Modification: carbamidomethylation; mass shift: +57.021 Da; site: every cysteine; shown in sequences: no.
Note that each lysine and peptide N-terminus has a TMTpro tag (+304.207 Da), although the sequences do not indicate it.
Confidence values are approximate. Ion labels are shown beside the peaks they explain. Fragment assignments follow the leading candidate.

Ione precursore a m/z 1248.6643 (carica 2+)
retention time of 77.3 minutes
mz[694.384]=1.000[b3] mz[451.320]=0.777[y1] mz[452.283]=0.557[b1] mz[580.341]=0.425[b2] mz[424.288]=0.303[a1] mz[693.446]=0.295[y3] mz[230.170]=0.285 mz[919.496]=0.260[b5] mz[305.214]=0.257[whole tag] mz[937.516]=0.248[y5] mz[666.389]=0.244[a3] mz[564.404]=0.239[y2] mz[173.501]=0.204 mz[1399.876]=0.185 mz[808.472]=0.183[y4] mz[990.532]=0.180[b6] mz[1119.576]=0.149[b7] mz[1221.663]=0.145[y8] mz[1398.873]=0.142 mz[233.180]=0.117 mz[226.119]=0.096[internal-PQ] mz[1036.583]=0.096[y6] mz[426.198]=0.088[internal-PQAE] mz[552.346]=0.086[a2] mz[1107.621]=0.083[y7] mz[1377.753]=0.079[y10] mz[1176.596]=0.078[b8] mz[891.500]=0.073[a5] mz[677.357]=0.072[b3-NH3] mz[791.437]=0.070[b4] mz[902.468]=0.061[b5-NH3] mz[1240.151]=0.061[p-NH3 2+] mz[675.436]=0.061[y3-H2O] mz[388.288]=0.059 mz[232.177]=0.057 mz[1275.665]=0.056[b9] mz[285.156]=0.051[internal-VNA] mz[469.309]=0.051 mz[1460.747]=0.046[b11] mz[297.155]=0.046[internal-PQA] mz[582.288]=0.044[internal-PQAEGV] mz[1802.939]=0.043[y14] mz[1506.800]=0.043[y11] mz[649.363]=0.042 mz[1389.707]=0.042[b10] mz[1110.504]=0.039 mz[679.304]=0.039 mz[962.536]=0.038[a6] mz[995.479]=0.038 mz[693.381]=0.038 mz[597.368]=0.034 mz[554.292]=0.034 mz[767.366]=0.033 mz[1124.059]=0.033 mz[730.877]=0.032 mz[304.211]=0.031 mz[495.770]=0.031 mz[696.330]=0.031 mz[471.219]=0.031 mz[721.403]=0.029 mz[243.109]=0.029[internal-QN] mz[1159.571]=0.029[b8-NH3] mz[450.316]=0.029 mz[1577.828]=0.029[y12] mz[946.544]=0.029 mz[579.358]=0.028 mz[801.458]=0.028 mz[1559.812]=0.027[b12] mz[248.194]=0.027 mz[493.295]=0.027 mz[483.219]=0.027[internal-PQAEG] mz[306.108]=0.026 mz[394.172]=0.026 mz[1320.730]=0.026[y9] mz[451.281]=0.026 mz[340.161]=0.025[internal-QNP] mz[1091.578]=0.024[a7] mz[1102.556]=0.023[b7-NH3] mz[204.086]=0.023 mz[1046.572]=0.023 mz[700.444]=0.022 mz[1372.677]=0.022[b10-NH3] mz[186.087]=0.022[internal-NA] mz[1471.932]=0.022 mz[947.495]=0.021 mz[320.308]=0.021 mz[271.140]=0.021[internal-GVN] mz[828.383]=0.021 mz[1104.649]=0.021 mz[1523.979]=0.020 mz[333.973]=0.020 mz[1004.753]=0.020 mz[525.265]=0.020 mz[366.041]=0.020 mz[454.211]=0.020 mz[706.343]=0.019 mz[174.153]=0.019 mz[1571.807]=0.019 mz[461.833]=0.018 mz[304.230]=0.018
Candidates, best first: {"FQNPQAEGVNAVEDEIK": 0.99}
PTMs: only the fixed ones
Molecular formula: C97[13C]14H176N24[15N]4O36
Precursor mass error: -0.5 ppm
Source protein: AP2-associated protein kinase 1 (Aak1, P0C1X8)
Residues the ladder does not order: none

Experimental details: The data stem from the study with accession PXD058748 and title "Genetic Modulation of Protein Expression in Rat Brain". Biological source: Rattus norvegicus. The sample: material: whole brain. The sample was digested using trypsin. Fragmentation: HCD; instrument: Orbitrap Fusion.